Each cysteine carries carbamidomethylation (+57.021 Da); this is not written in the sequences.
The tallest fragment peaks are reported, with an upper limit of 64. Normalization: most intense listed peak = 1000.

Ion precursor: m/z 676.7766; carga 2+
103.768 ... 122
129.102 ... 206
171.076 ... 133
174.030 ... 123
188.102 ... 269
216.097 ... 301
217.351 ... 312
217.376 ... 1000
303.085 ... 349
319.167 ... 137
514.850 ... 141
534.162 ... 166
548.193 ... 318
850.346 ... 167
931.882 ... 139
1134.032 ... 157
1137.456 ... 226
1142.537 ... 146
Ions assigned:
216.10 b2
188.10 a2
1137.46 y10
850.35 y7
Possible peptides:
1. NTGTEETKQDDD [about even]

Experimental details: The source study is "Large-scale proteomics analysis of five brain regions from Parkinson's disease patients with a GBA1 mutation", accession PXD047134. The sample under study is from Homo sapiens. Recorded for this sample: material: brain tissue; clinical group: idiopathic Parkinson's disease. The sample was digested using trypsin. Peptides were fragmented with HCD and the spectra were recorded on Q Exactive HF.